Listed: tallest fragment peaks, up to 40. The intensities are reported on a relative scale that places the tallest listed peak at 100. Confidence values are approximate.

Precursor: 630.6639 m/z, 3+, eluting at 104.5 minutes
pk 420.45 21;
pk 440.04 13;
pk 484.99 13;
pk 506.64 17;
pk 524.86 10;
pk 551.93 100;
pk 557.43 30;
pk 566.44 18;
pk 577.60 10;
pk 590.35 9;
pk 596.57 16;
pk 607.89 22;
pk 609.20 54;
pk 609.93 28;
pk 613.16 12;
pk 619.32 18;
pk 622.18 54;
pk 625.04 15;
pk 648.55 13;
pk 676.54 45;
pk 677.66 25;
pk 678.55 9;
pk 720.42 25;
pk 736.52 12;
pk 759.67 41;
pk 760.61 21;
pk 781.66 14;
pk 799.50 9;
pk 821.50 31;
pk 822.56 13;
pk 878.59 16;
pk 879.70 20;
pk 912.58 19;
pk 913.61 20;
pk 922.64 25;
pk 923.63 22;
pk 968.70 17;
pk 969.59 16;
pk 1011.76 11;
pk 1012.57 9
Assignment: [TMT6plex]-VPGLYYFTYHASSR [99%]
Modified residues: a TMT 6/10/11-plex tag on the N-terminus | Molecular formula: C87[13C]4H129N20[15N]O23 | Theoretical neutral mass: 1888.9675 Da | Cleavages seen: 8 of 13 | Precursor neutral mass: 1888.970 Da | Order not fixed by the main ion series: P2-L4, A11-R14
Interpreted peaks:
| m/z | ion |
|---|---|
| 420.45 | y4 |
| 484.99 | y8^2 |
| 557.43 | y5 |
| 566.44 | y9^2 |
| 596.57 | b4 |
| 625.04 | precursor-18^3 |
| 720.42 | y6 |
| 759.67 | b5 |
| 760.61 | b5 13C |
| 781.66 | y13^2 |
| 821.50 | y7 |
| 822.56 | y7 13C |
| 922.64 | b6 |
| 968.70 | y8 |

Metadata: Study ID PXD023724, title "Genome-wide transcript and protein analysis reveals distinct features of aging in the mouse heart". The specimen is from Mus musculus. Conditions of this sample: strain: Diversity Outbred; material: heart; mixed in run: 10 mice of ages 6, 12 and 18 months, both sexes. Digestion of the proteins employed trypsin. Instrument: Orbitrap Fusion (fragmentation by CID). Low-resolution MS/MS; allow 0.5 m/z on fragment masses.